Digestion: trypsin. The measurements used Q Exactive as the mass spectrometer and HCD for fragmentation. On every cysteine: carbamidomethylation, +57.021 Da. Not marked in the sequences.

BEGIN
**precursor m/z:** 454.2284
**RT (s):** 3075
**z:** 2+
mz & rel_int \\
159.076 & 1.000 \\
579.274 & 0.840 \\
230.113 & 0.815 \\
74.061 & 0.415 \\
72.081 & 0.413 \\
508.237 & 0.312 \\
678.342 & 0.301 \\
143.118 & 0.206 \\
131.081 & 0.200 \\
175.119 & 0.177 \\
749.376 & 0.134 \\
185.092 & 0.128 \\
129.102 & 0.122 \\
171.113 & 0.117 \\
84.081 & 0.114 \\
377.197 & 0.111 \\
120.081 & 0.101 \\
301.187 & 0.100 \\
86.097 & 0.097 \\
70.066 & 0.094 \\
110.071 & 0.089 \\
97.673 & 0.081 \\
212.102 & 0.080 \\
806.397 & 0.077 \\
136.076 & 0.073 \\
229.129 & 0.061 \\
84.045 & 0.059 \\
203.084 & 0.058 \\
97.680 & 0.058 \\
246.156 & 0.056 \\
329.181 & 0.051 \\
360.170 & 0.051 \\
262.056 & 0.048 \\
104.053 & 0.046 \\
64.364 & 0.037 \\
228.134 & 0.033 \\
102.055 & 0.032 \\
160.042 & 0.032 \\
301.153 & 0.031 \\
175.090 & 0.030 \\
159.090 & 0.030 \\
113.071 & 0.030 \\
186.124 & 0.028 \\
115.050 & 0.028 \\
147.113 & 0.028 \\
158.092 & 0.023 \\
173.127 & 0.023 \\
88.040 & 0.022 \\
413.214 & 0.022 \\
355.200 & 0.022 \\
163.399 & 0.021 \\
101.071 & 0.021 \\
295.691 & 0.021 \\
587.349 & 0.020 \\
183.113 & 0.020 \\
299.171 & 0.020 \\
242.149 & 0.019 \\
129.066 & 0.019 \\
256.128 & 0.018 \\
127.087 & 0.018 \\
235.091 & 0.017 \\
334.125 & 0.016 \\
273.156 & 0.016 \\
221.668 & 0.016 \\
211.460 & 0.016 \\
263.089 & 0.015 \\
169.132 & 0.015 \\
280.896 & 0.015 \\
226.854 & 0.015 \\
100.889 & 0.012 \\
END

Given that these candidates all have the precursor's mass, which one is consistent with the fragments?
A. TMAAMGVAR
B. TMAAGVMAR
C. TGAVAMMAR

Candidate C, TGAVAMMAR.

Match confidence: firm
Fragment ions: 72.081 = immonium V | 74.061 = a1 | 101.071 = int GA-CO | 104.053 = immonium M | 129.066 = int GA | 131.081 = a2 | 143.118 = int AV-CO | 158.092 = y1-NH3 | 159.076 = b2 | 171.113 = int AV | 175.090 = int AM-CO | 175.119 = y1 | 203.084 = int AM | 212.102 = b3-H2O | 228.134 = int GAV | 229.129 = y2-NH3 | 230.113 = b3 | 235.091 = int MM-CO | 242.149 = int AVA | 246.156 = y2 | 263.089 = int MM | 299.171 = int GAVA | 301.187 = a4 | 329.181 = b4 | 334.125 = int AMM | 360.170 = y3-NH3 | 377.197 = y3 | 508.237 = y4 | 579.274 = y5 | 678.342 = y6 | 749.376 = y7 | 806.397 = y8